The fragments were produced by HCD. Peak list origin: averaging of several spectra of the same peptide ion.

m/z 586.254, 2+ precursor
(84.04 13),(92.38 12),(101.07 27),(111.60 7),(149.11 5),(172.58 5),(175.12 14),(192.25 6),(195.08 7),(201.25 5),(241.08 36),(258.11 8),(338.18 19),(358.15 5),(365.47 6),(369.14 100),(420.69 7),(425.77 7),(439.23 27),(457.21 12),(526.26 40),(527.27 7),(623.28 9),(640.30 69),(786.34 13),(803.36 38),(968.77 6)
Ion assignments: 84.04: a1, 101.07: immonium Q, 175.12: y1, 241.08: b2, 258.11: internal-EQ, 338.18: y2, 369.14: b3, 439.23: y3, 457.21: y7-H2O^2, 526.26: y4, 527.27: y4 13C, 623.28: y5-NH3, 640.30: y5, 786.34: y6-NH3, 803.36: y6
ID: E(-18.01)EQYNSTYR
Certainty: very high
Modifications: cyclisation to pyroglutamate on E1
Molecular formula: C50H70N14O19
Monoisotopic mass: 1170.4942 Da
Explained intensity: 85%
Bond coverage: 7 of 8
Residues the ladder does not order: E1-E2